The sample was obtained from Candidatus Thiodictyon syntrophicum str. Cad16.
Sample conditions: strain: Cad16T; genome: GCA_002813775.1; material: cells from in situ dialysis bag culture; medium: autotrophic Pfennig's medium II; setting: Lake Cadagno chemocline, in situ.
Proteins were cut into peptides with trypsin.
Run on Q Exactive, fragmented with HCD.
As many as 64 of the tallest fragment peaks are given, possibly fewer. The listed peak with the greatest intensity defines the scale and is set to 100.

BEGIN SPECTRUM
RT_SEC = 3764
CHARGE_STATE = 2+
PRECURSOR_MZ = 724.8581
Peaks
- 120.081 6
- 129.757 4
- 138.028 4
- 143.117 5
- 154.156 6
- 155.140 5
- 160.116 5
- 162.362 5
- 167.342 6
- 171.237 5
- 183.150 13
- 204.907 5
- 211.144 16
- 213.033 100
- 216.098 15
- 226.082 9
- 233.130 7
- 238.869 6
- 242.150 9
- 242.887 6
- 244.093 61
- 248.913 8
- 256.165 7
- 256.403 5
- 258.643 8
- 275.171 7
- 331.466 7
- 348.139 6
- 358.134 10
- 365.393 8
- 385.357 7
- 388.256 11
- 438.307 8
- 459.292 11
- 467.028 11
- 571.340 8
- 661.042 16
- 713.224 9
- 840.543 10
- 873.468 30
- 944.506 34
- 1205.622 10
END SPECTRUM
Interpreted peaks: 120.081 immonium F, 216.098 a2, 226.082 b2-H2O, 242.150 internal VAA, 244.093 b2, 256.165 internal AAL, 275.171 y2, 358.134 b3, 388.256 y3, 459.292 y4, 873.468 y8, 944.506 y9, 1205.622 y11
Suggested sequence: NENFADEVAALQK (very strong)
Chemical formula: C62H97N17O23
Precursor error: +5.1 ppm
Source protein: Elongation factor Ts (tsf, A0A2K8UCL3)
Position in protein: 281-293
Protein's organism: Candidatus Thiodictyon
Order not fixed by the main ion series: N1-E2, D6-A9, Q12-K13